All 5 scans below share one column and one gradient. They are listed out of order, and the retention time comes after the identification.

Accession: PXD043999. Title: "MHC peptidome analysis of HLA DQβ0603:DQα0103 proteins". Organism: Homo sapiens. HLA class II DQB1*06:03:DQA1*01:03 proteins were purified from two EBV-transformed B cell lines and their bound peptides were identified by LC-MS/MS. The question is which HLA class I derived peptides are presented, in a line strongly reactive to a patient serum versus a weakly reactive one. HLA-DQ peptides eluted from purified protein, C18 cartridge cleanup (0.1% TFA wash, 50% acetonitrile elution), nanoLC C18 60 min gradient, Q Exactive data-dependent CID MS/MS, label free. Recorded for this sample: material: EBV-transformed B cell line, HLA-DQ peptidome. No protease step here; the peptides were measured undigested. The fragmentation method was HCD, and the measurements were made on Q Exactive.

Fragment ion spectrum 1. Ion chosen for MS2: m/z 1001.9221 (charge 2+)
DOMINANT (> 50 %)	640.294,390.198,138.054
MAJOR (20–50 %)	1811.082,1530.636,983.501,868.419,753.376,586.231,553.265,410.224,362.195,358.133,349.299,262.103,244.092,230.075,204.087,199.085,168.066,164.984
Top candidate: NDQDNNSSM[+15.9949]IDISYKQD [99%]
Annotation: {"y5+": 640.294, "y3+": 390.198, "y2+": 262.103, "y2-H2O+": 244.092, "y7+": 868.419, "y6+": 753.376, "b3+": 358.133, "b2+": 230.075, "y4+": 553.265}
RT: 36.4 min

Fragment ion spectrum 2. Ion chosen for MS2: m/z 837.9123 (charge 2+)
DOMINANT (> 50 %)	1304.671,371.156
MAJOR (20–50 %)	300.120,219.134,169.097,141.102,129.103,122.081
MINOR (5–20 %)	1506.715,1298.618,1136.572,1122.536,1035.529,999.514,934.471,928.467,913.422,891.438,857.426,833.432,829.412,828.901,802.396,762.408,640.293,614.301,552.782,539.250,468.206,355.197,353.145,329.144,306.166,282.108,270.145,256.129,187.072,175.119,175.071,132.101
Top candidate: APSDPATTTAKADAASSL [99%]
Annotation: {"b4+": 371.156, "y14+": 1304.671, "int PSD": 300.120, "b2+": 169.097, "a2+": 141.102, "y2+": 219.134, "b4-H2O+": 353.145, "y12+": 1136.572, "y11+": 1035.529, "b6+": 539.250, "y17++": 802.396, "precursor-NH3++": 829.412, "y16+": 1506.715, "b3+": 256.129, "int SS": 175.071, "int AD": 187.072, "b7+": 640.293, "b14+": 1298.618, "int ADAA": 329.144, "b5+": 468.206, "precursor-H2O++": 828.901, "y8+": 762.408, "y3+": 306.166, "b13++": 614.301, "int PSD-H2O": 282.108, "y9+": 833.432, "y10+": 934.471, "b10+": 913.422, "y1+": 132.101, "int PAT": 270.145}
RT: 36.9 min

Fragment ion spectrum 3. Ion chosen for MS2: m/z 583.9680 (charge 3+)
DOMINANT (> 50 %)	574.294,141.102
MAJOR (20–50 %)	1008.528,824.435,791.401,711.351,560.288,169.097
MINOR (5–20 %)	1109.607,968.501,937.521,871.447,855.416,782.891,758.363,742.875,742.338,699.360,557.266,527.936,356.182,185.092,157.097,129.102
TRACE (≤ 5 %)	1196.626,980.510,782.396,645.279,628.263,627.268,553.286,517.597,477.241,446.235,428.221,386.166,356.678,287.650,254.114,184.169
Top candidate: APPSSNSTAILHPSSRQ [99%]
Annotation: {"y5+": 574.294, "a2+": 141.102, "y15++": 791.401, "b2+": 169.097, "y6+": 711.351, "y16+++": 560.288, "y7+": 824.435, "y8+": 937.521, "y15+++": 527.936, "y14++": 742.875, "y15-NH3++": 782.891, "y13++": 699.360, "y10+": 1109.607, "b8+": 742.338, "int PS-CO": 157.097, "int PS": 185.092, "y5-NH3+": 557.266, "y6++": 356.182, "y11+": 1196.626, "y4+": 477.241, "int PSSN": 386.166, "y5++": 287.650, "y15-H2O++": 782.396}
RT: 31.0 min

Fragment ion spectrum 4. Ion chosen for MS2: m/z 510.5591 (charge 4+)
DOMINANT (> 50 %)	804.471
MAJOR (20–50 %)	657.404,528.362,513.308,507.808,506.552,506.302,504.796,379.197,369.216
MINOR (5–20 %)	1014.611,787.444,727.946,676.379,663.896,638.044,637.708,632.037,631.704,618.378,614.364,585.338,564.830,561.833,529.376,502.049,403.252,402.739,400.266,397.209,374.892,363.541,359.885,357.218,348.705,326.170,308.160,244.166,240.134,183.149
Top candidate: KQEAKKVVNPLFEKRPK [99%]
Annotation: {"y6+": 804.471, "b9++": 513.308, "precursor-NH3++++ iso1": 506.552, "precursor-NH3++++": 506.302, "y5+": 657.404, "y4+": 528.362, "b9-NH3++": 504.796, "y8++": 507.808, "y11++": 663.896, "y10++": 614.364, "b16+++ iso1": 632.037, "y8+": 1014.611, "y3+": 400.266, "y9++": 564.830, "y6++": 402.739, "b10++": 561.833, "b10+++": 374.892, "b2-NH3+": 240.134, "y16+++ iso1": 638.044, "y12++": 727.946, "y2+": 244.166, "b5+": 585.338, "b6++": 357.218, "y16+++": 637.708, "b16+++": 631.704, "b11++": 618.378, "b6-NH3++": 348.705, "y6-NH3+": 787.444}
RT: 29.2 min

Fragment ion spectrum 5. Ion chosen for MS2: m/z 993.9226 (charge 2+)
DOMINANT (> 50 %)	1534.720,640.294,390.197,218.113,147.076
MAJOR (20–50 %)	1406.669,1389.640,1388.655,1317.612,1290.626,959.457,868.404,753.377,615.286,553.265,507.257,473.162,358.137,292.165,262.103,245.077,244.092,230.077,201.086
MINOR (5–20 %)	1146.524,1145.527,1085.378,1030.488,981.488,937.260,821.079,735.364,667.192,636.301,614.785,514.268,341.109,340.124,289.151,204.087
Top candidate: NDQDNNSSMIDISYKQD [99%]
Annotation: {"y5+": 640.294, "y3+": 390.197, "y7+": 868.404, "y2-H2O+": 244.092, "y2+": 262.103, "b3+": 358.137, "y4+": 553.265, "y6+": 753.377, "b2+": 230.077, "int YK": 292.165, "y2-NH3+": 245.077, "int SYKQ": 507.257, "b4+": 473.162, "b3-NH3+": 341.109, "y8+": 981.488, "y6-H2O+": 735.364, "b3-H2O+": 340.124}
RT: 46.4 min